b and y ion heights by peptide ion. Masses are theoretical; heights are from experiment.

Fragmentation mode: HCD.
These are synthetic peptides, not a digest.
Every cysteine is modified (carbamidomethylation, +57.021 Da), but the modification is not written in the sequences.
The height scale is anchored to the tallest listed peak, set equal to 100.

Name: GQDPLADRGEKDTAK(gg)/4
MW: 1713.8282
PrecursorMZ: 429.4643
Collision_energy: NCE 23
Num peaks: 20
186.087 30 b2
301.114 14 b3
398.167 10 b4
402.202 4 y10^3
403.206 2 y6^2
439.897 6 y11^3
472.248 93 y12^3
485.567 4 b14^3
509.767 4 y8^2
510.590 84 y13^3
511.251 29 b5
548.267 6 y4
553.276 1 y14^3
567.281 23 y9^2
584.291 1 b11^2
602.799 100 y10^2
659.341 44 y11^2
676.362 1 y5
707.868 4 y12^2
829.411 3 y14^2

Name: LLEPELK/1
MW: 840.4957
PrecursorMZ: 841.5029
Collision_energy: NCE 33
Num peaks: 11
147.113 4 y1
227.175 15 b2
260.197 31 y2
356.218 10 b3
389.239 5 y3
453.271 3 b4
486.292 100 y4
582.313 9 b5
615.335 9 y5
695.397 5 b6
728.419 2 y6

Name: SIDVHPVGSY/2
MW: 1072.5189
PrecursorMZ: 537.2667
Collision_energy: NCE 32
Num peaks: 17
182.081 71 y1
201.123 37 b2
269.113 19 y2
316.150 17 b3
326.135 6 y3
415.219 3 b4
425.203 4 y4
522.256 100 y5
552.278 36 b5
649.330 5 b6
659.315 18 y6
748.399 8 b7
758.383 11 y7
805.420 10 b8
873.410 96 y8
892.452 11 b9
986.494 1 y9

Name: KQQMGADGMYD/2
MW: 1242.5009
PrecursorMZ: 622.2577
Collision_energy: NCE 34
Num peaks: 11
134.045 13 y1
257.161 10 b2
297.108 100 y2
385.219 13 b3
428.149 6 y3
516.260 10 b4
573.281 6 b5
644.318 13 b6
759.345 10 b7
816.367 58 b8
947.407 61 b9